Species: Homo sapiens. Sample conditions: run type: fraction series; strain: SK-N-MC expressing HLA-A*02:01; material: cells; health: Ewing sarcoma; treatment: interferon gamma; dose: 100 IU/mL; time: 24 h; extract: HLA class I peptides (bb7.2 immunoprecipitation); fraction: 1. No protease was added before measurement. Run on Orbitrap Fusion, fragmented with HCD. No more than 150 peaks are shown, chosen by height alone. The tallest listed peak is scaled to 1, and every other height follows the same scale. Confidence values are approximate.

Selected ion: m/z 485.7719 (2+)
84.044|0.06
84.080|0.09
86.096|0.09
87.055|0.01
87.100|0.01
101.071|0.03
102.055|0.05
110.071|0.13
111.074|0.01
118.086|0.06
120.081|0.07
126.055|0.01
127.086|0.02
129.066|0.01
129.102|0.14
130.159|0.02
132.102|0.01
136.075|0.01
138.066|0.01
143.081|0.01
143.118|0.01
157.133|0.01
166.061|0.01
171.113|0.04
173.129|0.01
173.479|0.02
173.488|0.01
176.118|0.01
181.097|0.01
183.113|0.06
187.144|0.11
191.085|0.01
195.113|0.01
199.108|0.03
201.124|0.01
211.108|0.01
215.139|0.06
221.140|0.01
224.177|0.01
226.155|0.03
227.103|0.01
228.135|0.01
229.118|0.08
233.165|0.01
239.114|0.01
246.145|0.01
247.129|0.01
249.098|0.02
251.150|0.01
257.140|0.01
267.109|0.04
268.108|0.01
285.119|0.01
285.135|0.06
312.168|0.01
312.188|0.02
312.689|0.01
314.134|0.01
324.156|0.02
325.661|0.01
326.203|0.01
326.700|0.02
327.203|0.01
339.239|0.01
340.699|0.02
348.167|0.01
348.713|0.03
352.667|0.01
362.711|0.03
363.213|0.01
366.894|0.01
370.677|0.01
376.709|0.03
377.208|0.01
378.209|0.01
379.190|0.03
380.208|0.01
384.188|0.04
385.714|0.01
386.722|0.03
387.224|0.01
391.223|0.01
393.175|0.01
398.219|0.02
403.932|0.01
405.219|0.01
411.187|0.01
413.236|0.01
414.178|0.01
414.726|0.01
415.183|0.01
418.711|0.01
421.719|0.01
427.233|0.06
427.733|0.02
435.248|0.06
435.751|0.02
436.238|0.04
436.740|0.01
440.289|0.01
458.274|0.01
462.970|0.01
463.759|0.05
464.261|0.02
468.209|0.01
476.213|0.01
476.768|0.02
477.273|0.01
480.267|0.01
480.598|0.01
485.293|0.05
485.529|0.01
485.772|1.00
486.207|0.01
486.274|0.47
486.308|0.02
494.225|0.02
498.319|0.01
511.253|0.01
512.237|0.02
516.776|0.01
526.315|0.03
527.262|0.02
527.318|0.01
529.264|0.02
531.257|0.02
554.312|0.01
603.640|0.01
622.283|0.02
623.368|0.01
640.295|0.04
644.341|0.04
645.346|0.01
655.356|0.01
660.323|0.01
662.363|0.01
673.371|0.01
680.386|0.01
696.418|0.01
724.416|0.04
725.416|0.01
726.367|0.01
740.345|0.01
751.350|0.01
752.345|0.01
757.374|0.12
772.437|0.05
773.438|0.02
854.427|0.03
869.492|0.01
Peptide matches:
- TPKLFHEV 99%
Molecular formula: C46H71N11O12
Error: +0.9 ppm
Explained intensity: 61%
Bonds covered: 7 of 7
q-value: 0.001
Species: Homo sapiens
Identified fragments: 84.044 immonium E-H2O, 84.080 immonium K-NH3, 86.096 immonium L/I, 87.100 immonium L/I iso1, 102.055 immonium E, 110.071 immonium H, 111.074 immonium H iso1, 118.086 y(1), 120.081 immonium F, 171.113 a(2), 181.097 b(2)-H2O, 199.108 b(2), 229.118 y(2)-H2O, 247.129 y(2), 339.239 int PKL, 362.711 b(6)^2, 363.213 b(6)^2 iso1, 378.209 y(6)-NH3^2, 384.188 y(3), 386.722 y(6)^2, 387.224 y(6)^2 iso1, 398.219 int LFH, 414.178 int FHE, 415.183 int FHE iso1, 427.233 b(7)^2, 427.733 b(7)^2 iso1, 435.248 y(7)^2, 435.751 y(7)^2 iso1, 440.289 b(4), 476.768 precursor-H2O^2, 477.273 precursor-H2O^2 iso1, 485.772 precursor^2, 486.274 precursor^2 iso1, 486.308 int PKLF, 526.315 int KLFH, 527.262 int LFHE, 527.318 int KLFH iso1, 531.257 y(4), 623.368 int PKLFH, 644.341 y(5), 645.346 y(5) iso1, 696.418 a(6), 724.416 b(6), 725.416 b(6) iso1, 772.437 y(6), 773.438 y(6) iso1, 869.492 y(7)
Looks chimeric with: TLPPESTQV, charge 2, m/z 486.26; its peaks: 215.139 b(2), 246.145 y(2), 660.323 y(6), 726.367 b(7), 757.374 y(7), 854.427 b(8)